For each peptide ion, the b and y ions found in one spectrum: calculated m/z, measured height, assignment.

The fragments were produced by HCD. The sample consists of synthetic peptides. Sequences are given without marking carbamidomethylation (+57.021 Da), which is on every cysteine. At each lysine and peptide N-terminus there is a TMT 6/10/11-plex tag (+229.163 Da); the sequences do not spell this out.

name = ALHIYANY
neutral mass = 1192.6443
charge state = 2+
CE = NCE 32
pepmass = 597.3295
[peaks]
182.081,0.13 y1
296.124,0.07 y2
301.207,0.03 b1
332.721,0.49 b4++
367.161,0.02 y3
414.252,0.30 b5++
449.771,0.28 b6++
506.793,0.14 b7++
530.225,0.01 y4
551.350,1.00 b3
664.434,0.36 b4
827.498,0.13 b5
1012.578,0.04 b7

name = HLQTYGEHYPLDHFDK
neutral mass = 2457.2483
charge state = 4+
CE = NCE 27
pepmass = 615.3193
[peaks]
184.118,0.05 b1++
304.690,0.30 b3++
319.689,0.08 y3++
355.213,0.22 b4++
367.229,0.22 b1
376.276,0.75 y1
388.219,0.48 y4++
465.256,0.10 b6++
467.577,0.25 y9+++
480.313,0.15 b2
491.303,0.85 y2
529.598,0.12 y11+++
529.777,0.08 b7++
550.801,0.70 y7++
561.949,0.12 b12+++
583.953,0.10 y12+++
598.307,1.00 b8++
607.635,0.80 b13+++
617.635,0.18 y13+++
632.332,0.45 y8++
638.371,0.67 y3
656.658,0.25 b14+++
679.838,0.38 b9++
695.001,0.15 b15+++
700.862,0.30 y9++
793.894,0.50 y11++
842.420,0.77 b12++
875.425,0.20 y12++
910.950,0.10 b13++
1058.547,0.10 b7
1100.594,0.10 y7

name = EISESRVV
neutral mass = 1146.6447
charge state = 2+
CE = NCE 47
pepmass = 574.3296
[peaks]
118.086,0.08 y1
217.155,0.17 y2
359.213,1.00 b1
373.256,0.08 y3
460.288,0.63 y4
466.256,0.13 b6++
472.297,0.53 b2
559.329,0.52 b3
676.362,0.11 y6
688.371,0.59 b4
775.404,0.26 b5
789.446,0.21 y7

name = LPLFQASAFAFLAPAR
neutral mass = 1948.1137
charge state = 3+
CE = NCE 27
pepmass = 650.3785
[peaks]
343.209,0.64 y3
343.254,0.11 b1
414.246,1.00 y4
527.330,0.52 y5
553.391,0.63 b3
674.398,0.95 y6
700.460,0.55 b4
745.436,0.64 y7
828.518,0.18 b5
892.504,0.66 y8
899.555,0.12 b6
963.541,0.27 y9
1050.573,0.25 y10
1057.624,0.25 b8
1121.610,0.18 y11

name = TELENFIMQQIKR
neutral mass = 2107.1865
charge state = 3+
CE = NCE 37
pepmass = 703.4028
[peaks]
175.119,0.55 y1
331.218,0.18 b1
451.293,0.06 y5++
460.260,0.42 b2
516.813,0.10 y6++
532.377,0.10 y2
573.345,0.42 b3
645.461,0.07 y3
646.889,0.13 y8++
702.387,0.51 b4
768.432,0.23 y10++
773.519,0.14 y4
816.430,1.00 b5
824.974,0.37 y11++
889.495,0.38 y12++
901.578,0.18 y5
963.498,0.80 b6
1032.619,0.39 y6
1076.583,0.30 b7
1145.703,0.20 y7
1207.623,0.14 b8
1292.771,0.08 y8
1406.814,0.11 y9

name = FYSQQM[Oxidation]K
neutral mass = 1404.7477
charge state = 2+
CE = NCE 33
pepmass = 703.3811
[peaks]
376.276,0.46 y1
377.239,1.00 b1
515.265,0.02 y6++
523.311,0.13 y2
540.302,0.51 b2
627.334,0.26 b3
651.370,0.13 y3
755.393,0.25 b4
779.428,0.07 y4
866.460,0.16 y5
883.451,0.23 b5
1029.524,0.19 y6

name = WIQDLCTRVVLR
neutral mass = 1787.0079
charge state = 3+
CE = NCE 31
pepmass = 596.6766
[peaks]
175.119,0.17 y1
288.203,0.01 y2
372.248,0.02 y6++
387.271,0.02 y3
416.250,0.06 b1
486.340,0.04 y4
508.805,1.00 y8++
529.334,0.07 b2
630.348,0.03 y10++
651.845,0.03 b8++
657.392,0.03 b3
686.890,0.08 y11++
701.379,0.03 b9++
750.913,0.12 b10++
772.419,0.56 b4
807.455,0.19 b11++
885.503,0.04 b5
1045.534,0.01 b6

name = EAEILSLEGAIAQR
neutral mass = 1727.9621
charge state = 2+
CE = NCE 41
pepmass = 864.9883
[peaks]
175.119,0.32 y1
303.178,0.03 y2
359.213,1.00 b1
374.215,0.05 y3
430.250,0.13 b2
487.299,0.03 y4
558.336,0.01 y5
559.292,0.42 b3
615.357,0.17 y6
672.377,0.23 b4
744.400,0.04 y7
785.461,0.15 b5
857.484,0.03 y8
872.493,0.15 b6
944.516,0.09 y9
985.577,0.03 b7
1057.600,0.09 y10
1114.619,0.03 b8
1170.684,0.07 y11
1171.641,0.06 b9
1242.678,0.03 b10
1299.727,0.03 y12
1370.764,0.06 y13

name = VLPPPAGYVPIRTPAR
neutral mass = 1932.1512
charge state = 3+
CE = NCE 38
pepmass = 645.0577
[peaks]
175.119,0.40 y1
329.239,0.72 b1
343.209,0.05 y3
405.751,0.09 y7++
442.323,1.00 b2
444.257,0.05 y4
455.285,0.02 y8++
536.817,0.02 y9++
539.375,0.07 b3
565.327,0.04 y10++
600.846,0.01 y11++
649.372,0.15 y12++
697.899,0.42 y13++
745.458,0.02 b12++
746.425,0.82 y14++
802.967,0.20 y15++
804.518,0.02 b6
810.494,0.08 y7
861.540,0.14 b7
880.027,0.05 b15++
1024.603,0.04 b8
1123.671,0.01 b9
1129.648,0.01 y10
1200.685,0.01 y11
1297.738,0.02 y12
1394.790,0.03 y13